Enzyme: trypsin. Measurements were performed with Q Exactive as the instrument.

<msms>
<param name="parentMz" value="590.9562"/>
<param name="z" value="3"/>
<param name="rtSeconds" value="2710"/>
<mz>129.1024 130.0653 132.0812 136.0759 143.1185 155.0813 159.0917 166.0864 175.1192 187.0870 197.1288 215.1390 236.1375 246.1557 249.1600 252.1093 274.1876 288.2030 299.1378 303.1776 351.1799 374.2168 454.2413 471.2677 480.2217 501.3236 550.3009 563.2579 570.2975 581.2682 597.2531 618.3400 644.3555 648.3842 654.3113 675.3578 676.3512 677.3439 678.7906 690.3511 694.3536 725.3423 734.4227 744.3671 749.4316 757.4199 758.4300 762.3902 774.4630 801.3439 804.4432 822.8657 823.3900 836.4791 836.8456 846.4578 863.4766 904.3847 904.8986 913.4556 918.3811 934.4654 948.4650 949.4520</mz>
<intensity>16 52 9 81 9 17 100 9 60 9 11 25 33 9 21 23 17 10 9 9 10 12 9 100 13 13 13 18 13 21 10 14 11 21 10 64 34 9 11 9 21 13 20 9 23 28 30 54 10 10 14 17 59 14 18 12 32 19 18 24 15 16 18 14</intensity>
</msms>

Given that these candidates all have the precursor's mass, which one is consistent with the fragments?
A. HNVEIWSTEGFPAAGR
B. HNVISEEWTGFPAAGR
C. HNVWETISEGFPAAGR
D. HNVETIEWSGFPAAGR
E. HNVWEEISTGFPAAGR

Candidate D: HNVETIEWSGFPAAGR. b and y ions matched to peaks: 10 for A, 10 for B, 9 for C, 15 for D and 9 for E.

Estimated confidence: 99%
Peak identities: {"471.2677": "y5", "159.0917": "Imm-W", "675.3578": "y7", "175.1192": "y1", "823.3900": "b7", "762.3902": "y8", "236.1375": "y5++", "215.1390": "internal TI", "252.1093": "b2", "581.2682": "b5", "694.3536": "b6", "563.2579": "b5-H2O", "948.4650": "y9", "618.3400": "y6", "480.2217": "b4", "374.2168": "y4", "197.1288": "internal TI-H2O", "351.1799": "b3", "303.1776": "y3", "454.2413": "y5-NH3"}